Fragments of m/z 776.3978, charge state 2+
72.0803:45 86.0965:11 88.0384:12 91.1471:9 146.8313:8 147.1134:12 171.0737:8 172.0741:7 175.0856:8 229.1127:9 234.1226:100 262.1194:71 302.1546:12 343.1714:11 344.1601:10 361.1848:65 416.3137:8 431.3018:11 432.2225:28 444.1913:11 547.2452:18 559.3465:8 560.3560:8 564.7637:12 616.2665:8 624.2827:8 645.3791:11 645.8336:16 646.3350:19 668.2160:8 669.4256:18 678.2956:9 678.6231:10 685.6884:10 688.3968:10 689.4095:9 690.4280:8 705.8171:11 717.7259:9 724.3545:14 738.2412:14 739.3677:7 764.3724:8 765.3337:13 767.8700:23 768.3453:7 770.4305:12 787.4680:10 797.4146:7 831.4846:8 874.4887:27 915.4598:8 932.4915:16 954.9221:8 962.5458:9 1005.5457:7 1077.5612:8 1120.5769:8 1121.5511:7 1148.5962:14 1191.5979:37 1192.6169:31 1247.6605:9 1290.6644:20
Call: NFVADMSVEQLK[Carbamyl]K
Reliability: 0.80
Other possibilities: NFVADMSVEQLKK[Carbamyl], 0.05; none of these, 0.15
These differ only in where the modification sits.
Protein: Large ribosomal subunit protein uL11 (rplK, I3R886)
Protein's organism: Haloferax mediterranei
Peaks accounted for for the leading candidate:
- a2+, 234.1226
- b2+, 262.1194
- b3+, 361.1848
- Imm-V, 72.0803
- y10+, 1191.5979
- b4+, 432.2225
- y7+, 874.4887
- precursor-NH3++, 767.8700
- y11+, 1290.6644
- y11++ iso1, 646.3350
- b5+, 547.2452
- y11++, 645.8336
- b7+, 765.3337
- y6-NH3+, 770.4305
- y1+, 147.1134
- Imm-D, 88.0384
- Imm-L/I, 86.0965
- b3-H2O+, 343.1714
- y3+, 431.3018
- y6+, 787.4680
- b3-NH3+, 344.1601
- y5+, 688.3968
- b6+, 678.2956
- y9+, 1120.5769
- y4+, 559.3465
- y8+, 1005.5457

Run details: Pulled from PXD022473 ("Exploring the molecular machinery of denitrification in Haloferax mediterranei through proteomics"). Material from Haloferax mediterranei ATCC 33500 was analysed. Experimental condition: strain: R-4 (ATCC 33500); material: membrane fraction (detergent micelles); genotype: wild type; treatment: anaerobic with 50 mM nitrate (denitrifying); time: 6 days anaerobic incubation; medium: 20% salt water with 0.5% yeast extract; extract: Triton X-100 solubilised membrane proteins; method: reversed-phase peptide LC, positive ESI QTOF, Auto MS/MS. Proteins were subjected to digestion with trypsin. Precursor fragmentation: CID.